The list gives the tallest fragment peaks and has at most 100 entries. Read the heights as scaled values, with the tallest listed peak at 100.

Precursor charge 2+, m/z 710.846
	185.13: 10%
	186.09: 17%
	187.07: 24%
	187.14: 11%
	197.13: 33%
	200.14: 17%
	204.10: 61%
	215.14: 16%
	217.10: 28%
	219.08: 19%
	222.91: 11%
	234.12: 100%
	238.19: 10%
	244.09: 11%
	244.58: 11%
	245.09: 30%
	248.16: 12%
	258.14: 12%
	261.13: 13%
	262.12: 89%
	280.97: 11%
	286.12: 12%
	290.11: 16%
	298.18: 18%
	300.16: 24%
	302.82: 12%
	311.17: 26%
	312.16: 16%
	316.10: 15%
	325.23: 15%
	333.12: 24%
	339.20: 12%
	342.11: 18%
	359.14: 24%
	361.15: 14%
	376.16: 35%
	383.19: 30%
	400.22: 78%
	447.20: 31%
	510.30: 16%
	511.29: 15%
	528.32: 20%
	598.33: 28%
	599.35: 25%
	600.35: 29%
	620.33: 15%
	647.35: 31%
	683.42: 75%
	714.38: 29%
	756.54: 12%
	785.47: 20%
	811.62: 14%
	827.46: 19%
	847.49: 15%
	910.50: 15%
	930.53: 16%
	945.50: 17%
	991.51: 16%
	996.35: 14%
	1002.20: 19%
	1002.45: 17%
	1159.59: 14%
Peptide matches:
* NFNAM[+15.9949]LDAKPVNA [near certain]
Mods: oxidation on M5
Chemical formula: C61H97N17O20S
Calculated monoisotopic mass: 1419.6816 Da
Intensity explained: 56%
Bond coverage: 9 of 12
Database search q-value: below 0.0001
Precursor neutral mass: 1419.677 Da
Residues whose order the peaks leave open: N1-F2, P10-V11, N12-A13
Annotated peaks: 186.09 is y2-H2O+; 187.07 is y2-NH3+; 197.13 is PV internal; 200.14 is AK internal; 204.10 is y2+; 219.08 is AM[+15.9949] internal; 234.12 is a2+; 245.09 is b2-NH3+; 261.13 is M[+15.9949]L internal; 262.12 is b2+; 300.16 is LDA internal; 311.17 is PVN internal; 325.23 is KPV internal; 333.12 is NAM[+15.9949] internal; 359.14 is b3-NH3+; 376.16 is b3+; 383.19 is y4-NH3+; 400.22 is y4+; 447.20 is b4+; 511.29 is y5-NH3+; 528.32 is y5+; 599.35 is y6+; 714.38 is y7+; 827.46 is y8+; 910.50 is y9-CH4SO+

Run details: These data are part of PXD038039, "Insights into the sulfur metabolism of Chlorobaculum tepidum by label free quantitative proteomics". The sample derives from Chlorobaculum tepidum TLS. Conditions of this sample: material: whole cell lysate; time: 40 hours post incubation. Proteolysis: trypsin. The method of fragmentation was HCD.